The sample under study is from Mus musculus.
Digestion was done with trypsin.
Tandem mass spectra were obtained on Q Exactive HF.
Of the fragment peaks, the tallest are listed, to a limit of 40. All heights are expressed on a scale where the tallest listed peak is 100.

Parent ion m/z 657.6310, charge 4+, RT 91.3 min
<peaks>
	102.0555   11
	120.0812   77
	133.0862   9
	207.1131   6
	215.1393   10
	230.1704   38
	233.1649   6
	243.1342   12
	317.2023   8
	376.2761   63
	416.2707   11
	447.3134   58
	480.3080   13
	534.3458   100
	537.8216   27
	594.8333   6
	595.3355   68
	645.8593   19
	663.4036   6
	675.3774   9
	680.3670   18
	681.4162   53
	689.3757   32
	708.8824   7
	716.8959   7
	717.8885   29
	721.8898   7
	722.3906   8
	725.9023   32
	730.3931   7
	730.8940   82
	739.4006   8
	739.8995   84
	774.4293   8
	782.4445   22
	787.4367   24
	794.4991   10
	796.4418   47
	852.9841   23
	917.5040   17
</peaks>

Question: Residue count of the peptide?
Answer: The peptide is 17 residues long.

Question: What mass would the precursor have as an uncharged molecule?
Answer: Neutral mass: 2626.495 Da; formula: (m/z − 1.00728) × 4.

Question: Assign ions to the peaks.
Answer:
- 376.2761: y1
- 447.3134: y2
- 534.3458: y3
- 681.4162: y4
- 794.4991: y5
- 317.2023: b1
- 416.2707: b2
- 480.3080: b4 2+
- 537.8216: b5 2+
- 595.3355: b6 2+
- 645.8593: b7 2+
- 689.3757: b8 2+
- 739.8995: b9 2+
- 796.4418: b10 2+
- 852.9841: b11 2+
- 917.5040: b12 2+
- 663.4036: y4-H2O
- 680.3670: b8-H2O 2+
- 730.8940: b9-H2O 2+
- 787.4367: b10-H2O 2+
- 215.1393: internal-TI
- 243.1342: internal-LE
- 102.0555: imm E
- 120.0812: imm F
- 230.1704: intact tag

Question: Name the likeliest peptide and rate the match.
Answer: [TMT6plex]-SVWK[TMT6plex]DDTSTILELFSAK[TMT6plex]
P(correct): 0.99
Close rivals: none

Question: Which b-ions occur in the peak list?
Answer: b1, b2, b4, b5, b6, b7, b8, b9, b10, b11 and b12.

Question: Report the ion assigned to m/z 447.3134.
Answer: The ion observed at m/z 447.3134 is y2. It represents the last 2 residues (AK), charge 1+.

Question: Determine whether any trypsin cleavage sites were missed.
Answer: Missed sites: 1, after K4.

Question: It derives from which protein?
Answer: Titin (Ttn, A2ASS6), residues 5703 to 5719.